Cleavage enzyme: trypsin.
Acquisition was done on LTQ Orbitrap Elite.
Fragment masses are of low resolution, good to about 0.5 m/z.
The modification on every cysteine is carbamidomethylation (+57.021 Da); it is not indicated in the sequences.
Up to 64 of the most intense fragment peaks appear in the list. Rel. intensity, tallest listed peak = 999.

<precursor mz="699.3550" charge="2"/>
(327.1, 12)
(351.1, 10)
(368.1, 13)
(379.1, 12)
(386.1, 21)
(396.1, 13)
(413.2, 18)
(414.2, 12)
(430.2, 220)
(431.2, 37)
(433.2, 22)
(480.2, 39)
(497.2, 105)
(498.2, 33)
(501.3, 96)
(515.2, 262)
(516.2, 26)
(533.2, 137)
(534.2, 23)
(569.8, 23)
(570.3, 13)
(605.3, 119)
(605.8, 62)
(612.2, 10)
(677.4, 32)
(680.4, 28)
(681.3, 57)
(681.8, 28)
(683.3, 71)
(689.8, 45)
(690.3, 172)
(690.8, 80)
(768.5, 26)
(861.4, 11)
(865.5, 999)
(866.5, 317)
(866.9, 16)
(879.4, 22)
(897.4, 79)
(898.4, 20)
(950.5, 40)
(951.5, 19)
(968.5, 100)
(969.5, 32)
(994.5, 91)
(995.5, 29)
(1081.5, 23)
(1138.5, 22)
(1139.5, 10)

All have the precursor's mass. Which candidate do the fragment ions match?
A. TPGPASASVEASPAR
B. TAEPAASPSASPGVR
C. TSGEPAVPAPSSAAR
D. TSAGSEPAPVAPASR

Which one? D, TSAGSEPAPVAPASR. Per candidate, the matched b and y ions number 5 for A, 2 for B, 4 for C and 14 for D.

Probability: 0.99
What each peak is: 386.1 is b5-H2O | 430.2 is y4 | 431.2 is y4 M+1 | 433.2 is y9 2+ | 501.3 is y5 | 515.2 is b6-H2O | 533.2 is b6 | 534.2 is b6 M+1 | 569.8 is y12 2+ | 605.3 is y13 2+ | 612.2 is b7-H2O | 680.4 is y7-NH3 | 683.3 is b8-H2O | 690.3 is prec-H2O 2+ | 768.5 is y8 | 865.5 is y9 | 866.5 is y9 M+1 | 879.4 is b10-H2O | 897.4 is b10 | 898.4 is b10 M+1 | 950.5 is b11-H2O | 968.5 is b11 | 969.5 is b11 M+1 | 994.5 is y10 | 995.5 is y10 M+1 | 1081.5 is y11 | 1138.5 is y12 | 1139.5 is y12 M+1